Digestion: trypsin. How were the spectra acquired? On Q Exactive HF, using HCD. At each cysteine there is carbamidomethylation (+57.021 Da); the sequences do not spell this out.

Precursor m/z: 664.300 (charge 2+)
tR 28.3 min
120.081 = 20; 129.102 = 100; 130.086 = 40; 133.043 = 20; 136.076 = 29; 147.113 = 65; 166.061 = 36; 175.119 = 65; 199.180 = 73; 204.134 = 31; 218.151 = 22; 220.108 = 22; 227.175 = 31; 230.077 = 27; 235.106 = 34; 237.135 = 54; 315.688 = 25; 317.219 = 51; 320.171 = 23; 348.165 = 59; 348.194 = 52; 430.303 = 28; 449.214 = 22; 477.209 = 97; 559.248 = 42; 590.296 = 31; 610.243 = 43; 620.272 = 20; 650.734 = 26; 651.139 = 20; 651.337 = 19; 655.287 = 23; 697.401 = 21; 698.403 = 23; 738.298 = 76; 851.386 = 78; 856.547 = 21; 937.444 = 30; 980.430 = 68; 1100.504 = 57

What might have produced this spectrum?
1) [Gln->pyro-Glu]-QVHEIQSCMGR (confidence 99%)

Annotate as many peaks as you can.
175.119 y1, 610.243 y5, 738.298 y6, 851.386 y7, 980.430 y8, 559.248 y9++, 348.165 b3, 477.209 b4, 590.296 b5, 320.171 a3, 449.214 a4, 655.287 precursor-H2O++, 133.043 imm. C(cam)

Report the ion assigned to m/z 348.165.
At m/z 348.165 the ion is b3, which denotes the first 3 residues (QVH), charge 1+.

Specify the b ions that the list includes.
b3, b4 and b5.

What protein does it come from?
Golgi SNAP receptor complex member 2 (GOSR2, O14653), residues 11 to 21.

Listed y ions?
y1, y5, y6, y7, y8 and y9.